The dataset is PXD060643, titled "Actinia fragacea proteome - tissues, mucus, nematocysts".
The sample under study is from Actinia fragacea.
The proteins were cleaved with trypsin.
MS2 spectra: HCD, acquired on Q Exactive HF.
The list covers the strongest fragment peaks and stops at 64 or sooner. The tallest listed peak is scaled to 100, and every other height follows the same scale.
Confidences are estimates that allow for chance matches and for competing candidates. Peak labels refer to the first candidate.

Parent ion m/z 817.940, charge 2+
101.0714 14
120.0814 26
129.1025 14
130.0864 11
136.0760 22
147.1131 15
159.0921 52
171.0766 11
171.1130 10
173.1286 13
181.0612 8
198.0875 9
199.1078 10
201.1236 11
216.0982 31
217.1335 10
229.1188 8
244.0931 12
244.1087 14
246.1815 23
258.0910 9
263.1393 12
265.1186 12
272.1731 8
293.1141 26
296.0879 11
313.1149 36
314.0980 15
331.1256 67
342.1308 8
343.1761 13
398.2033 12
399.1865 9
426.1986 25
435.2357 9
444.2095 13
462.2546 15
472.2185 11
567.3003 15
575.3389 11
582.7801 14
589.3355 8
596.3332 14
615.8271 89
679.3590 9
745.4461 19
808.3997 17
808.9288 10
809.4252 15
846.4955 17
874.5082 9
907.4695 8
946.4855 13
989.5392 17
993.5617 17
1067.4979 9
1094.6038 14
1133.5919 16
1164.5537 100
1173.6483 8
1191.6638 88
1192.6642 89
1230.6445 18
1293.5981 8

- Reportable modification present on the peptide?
  No, none.

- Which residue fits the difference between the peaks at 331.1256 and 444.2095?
  Spacing 113.0839 -> leucine or isoleucine (L/I), residue mass 113.0841.

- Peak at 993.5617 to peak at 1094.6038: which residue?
  Delta = 101.0421; match: threonine (T) (residue mass 101.0477).

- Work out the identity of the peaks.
  a1 (101.0714), imm F (120.0814), y1-H2O (129.1025), y1-NH3 (130.0864), y1 (147.1131), b2-H2O (198.0875), b2 (216.0982), y2 (246.1815), b3-H2O (313.1149), b3-NH3 (314.0980), b3 (331.1256), b4-H2O (426.1986), b4 (444.2095), y4 (462.2546), y5 (575.3389), y11²⁺ (596.3332), y7 (745.4461), p-H2O²⁺ (808.9288), p-NH3²⁺ (809.4252), y8 (846.4955), y9 (993.5617), y10 (1094.6038), y11-H2O (1173.6483), y11 (1191.6638), y11 M+1 (1192.6642)

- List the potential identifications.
  QSDLPTFTGLITDVK
Chance of being right: 99%

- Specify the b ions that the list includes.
  b2, b3 and b4.

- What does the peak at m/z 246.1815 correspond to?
  Peak at m/z 246.1815, assigned y2: the last 2 residues (VK), charge 1+.

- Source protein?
  Neutral and basic amino acid transport protein rBAT-like (LOC116304662, A0A6P8ITS1, Actinia tenebrosa), residues 336 to 350.

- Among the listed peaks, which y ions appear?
  y1, y2, y4, y5, y7, y8, y9, y10 and y11.